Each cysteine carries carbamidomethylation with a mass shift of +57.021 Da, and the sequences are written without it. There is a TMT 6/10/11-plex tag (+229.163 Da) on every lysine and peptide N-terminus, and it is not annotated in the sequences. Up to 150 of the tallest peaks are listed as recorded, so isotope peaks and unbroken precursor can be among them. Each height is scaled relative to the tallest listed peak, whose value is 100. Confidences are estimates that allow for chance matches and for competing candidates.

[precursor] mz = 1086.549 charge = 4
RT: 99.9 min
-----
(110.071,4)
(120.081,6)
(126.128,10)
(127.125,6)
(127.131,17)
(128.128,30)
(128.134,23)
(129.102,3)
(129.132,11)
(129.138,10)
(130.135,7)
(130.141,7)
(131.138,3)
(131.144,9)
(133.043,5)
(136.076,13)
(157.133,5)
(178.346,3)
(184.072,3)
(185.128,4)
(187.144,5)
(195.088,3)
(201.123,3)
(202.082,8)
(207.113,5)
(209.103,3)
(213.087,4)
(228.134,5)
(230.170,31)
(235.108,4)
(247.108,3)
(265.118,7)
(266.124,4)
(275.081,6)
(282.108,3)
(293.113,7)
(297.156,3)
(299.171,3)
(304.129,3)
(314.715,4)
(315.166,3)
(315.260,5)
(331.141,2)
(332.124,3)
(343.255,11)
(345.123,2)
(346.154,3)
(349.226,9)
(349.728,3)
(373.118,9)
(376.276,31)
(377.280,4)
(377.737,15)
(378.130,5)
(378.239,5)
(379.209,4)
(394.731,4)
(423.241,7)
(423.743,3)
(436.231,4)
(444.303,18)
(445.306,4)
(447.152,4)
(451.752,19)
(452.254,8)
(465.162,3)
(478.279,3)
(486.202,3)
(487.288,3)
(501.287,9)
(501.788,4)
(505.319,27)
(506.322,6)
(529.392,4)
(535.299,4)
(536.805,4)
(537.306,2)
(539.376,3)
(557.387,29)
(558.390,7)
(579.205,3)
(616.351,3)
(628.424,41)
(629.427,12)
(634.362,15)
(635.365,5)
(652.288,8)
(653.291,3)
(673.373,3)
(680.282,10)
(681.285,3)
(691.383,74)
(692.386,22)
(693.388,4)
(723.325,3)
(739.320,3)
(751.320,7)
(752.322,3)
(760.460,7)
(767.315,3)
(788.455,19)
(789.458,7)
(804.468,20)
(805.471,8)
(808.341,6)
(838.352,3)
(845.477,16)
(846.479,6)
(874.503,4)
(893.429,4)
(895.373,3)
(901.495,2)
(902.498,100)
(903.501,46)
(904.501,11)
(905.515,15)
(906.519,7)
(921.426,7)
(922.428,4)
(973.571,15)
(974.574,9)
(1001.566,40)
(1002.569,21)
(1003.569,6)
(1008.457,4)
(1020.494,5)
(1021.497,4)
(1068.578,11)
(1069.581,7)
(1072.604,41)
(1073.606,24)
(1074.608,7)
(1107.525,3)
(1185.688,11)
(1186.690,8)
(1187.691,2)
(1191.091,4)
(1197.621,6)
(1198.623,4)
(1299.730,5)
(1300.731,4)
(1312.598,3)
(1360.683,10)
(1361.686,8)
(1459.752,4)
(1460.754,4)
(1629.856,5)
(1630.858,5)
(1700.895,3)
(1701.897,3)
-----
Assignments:
376.276  y1
505.319  y2
634.362  y3
691.383  y4
804.468  y5
905.515  y6
1068.578  y7
1197.621  y8
1360.683  y9
1459.752  y10
1629.856  y12
1700.895  y13
343.255  b1
444.303  b2
557.387  b3
628.424  b4
788.455  b5
845.477  b6
902.498  b7
1001.566  b8
1072.604  b9
1185.688  b10
1299.730  b11
616.351  y3-H2O
673.373  y4-H2O
539.376  b3-H2O
315.260  a1
529.392  a3
760.460  a5
874.503  a7
973.571  a8
157.133  int LA-CO
184.072  int NS-H2O
185.128  int LA
195.088  int GH
201.123  int LS
202.082  int NS
207.113  int SF-CO
209.103  int HA
213.087  int PD
228.134  int LN
235.108  int SF
247.108  int YT-H2O
265.118  int YT
266.124  int GHA
275.081  int CGG
293.113  int YE
297.156  int LNS-H2O
299.171  int ALN
315.166  int LNS
331.141  int CLG
373.118  int PDC
378.130  int FDD
379.209  int LGHA
465.162  int SFDD
486.202  int PDCL
680.282  int PDCLGH
110.071  immonium H
120.081  immonium F
133.043  immonium C(cam)
136.076  immonium Y
230.170  cleaved tag
126.128  reporter
127.125  reporter
127.131  reporter
128.128  reporter
128.134  reporter
129.132  reporter
129.138  reporter
130.135  reporter
130.141  reporter
131.138  reporter
131.144  reporter
377.280  y1 13C
445.306  b2 13C
506.322  y2 13C
558.390  b3 13C
629.427  b4 13C
635.365  y3 13C
681.285  int PDCLGH 13C
692.386  y4 13C
693.388  y4 13C2
789.458  b5 13C
805.471  y5 13C
846.479  b6 13C
903.501  b7 13C
904.501  b7 13C2
906.519  y6 13C
974.574  a8 13C
1002.569  b8 13C
1003.569  b8 13C2
1069.581  y7 13C
1073.606  b9 13C
1074.608  b9 13C2
1186.690  b10 13C
1187.691  b10 13C2
1198.623  y8 13C
1300.731  b11 13C
1361.686  y9 13C
1460.754  y10 13C
1630.858  y12 13C
1701.897  y13 13C
Suggested sequence: LTLACGGVALNSFDDLSPDCLGHAGLVYEYTLGEEK 0.99
Mods: only the fixed ones; Explained intensity: 84%; Bonds covered: 23 of 35; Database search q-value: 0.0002; Protein match: T-complex protein 1 subunit zeta (CCT6A, P40227); Organism: Homo sapiens; Neutral mass: 4342.167 Da

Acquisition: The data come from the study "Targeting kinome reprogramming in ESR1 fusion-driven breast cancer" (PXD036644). The study's record names Homo sapiens and Mus musculus. The study profiles proteome, phosphoproteome and enriched kinome of estrogen receptor-positive breast cancer patient-derived xenograft tumors, including ESR1 fusion-driven models, to find kinase reprogramming that could be targeted. Tumors were compared in multiplexed TMT experiments with deep fractionation and by targeted kinobead assays. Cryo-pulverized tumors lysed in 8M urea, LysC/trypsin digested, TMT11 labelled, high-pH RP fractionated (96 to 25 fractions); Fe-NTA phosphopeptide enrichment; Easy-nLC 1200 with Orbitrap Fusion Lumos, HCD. Sample details: material: patient-derived xenograft tumor; clinical group: ER-positive breast cancer; fraction: 05. Digestion was done with trypsin. Which fragmentation method? HCD.